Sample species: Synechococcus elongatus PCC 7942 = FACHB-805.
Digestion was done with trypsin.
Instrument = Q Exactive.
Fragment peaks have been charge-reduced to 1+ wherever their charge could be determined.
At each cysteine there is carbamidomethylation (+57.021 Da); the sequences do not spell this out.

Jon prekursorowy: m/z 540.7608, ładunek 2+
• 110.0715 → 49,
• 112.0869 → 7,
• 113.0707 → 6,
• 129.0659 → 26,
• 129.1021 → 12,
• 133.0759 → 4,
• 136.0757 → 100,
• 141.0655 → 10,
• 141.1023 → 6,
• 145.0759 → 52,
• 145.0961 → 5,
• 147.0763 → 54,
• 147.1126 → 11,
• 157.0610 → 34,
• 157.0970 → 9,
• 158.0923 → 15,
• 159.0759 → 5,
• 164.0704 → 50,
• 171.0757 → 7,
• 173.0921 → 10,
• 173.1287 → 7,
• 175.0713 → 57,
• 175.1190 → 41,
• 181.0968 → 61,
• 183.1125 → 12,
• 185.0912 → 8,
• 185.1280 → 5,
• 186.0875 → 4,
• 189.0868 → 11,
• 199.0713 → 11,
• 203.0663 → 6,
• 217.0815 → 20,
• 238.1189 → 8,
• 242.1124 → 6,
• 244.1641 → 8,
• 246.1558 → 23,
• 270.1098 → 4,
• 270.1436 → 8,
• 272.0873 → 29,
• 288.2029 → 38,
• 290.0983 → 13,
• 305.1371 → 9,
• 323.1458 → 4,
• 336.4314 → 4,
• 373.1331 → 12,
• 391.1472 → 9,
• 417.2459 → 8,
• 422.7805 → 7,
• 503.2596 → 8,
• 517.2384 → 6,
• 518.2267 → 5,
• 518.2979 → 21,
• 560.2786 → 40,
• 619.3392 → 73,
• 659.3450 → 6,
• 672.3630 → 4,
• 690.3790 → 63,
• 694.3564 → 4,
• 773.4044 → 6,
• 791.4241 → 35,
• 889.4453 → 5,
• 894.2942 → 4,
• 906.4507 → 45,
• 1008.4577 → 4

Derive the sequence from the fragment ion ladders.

Precursor record: m/z 540.7608 | charge 2+ | neutral mass 1079.507 Da.

We read the y series from the C-terminus, starting from water plus a proton (19.018):
y1 175.1190: +156.1012 = R
y2 288.2029: +113.0839 = L/I
y3 417.2459: +129.0430 = E
y4 518.2979: +101.0520 = T
y5 619.3392: +101.0413 = T
y6 690.3790: +71.0398 = A
y7 791.4241: +101.0451 = T
y8 906.4507: +115.0266 = D
Between the last y ion and the whole peptide (MH+): 174.06 = perhaps S + S

b ladder from the N-terminus, baseline proton = 1.007:
b2 175.0713: +174.0640 = perhaps S + S
b3 290.0983: +115.0270 = D
b4 391.1472: +101.0489 = T

From these steps alone: [174.0640]DTATTELR. L is written for L/I.

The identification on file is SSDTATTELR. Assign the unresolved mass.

174.0640: SS, 174.064 by calculation
Whole peptide: calculated 1079.509 Da, measured 1079.507.

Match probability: 0.99
Fragment assignments: 112.0869 -> R-NH3 immonium; 145.0961 -> int TA-CO; 147.0763 -> a2+; 157.0610 -> b2-H2O+; 158.0923 -> y1-NH3+; 173.0921 -> int TA; 175.0713 -> b2+; 175.1190 -> y1+; 189.0868 -> int DT-CO; 199.0713 -> int DT-H2O; 203.0663 -> int SD; 217.0815 -> int DT; 272.0873 -> b3-H2O+; 288.2029 -> y2+; 290.0983 -> b3+; 373.1331 -> b4-H2O+; 391.1472 -> b4+; 417.2459 -> y3+; 518.2979 -> y4+; 619.3392 -> y5+; 672.3630 -> y6-H2O+; 690.3790 -> y6+; 791.4241 -> y7+; 906.4507 -> y8+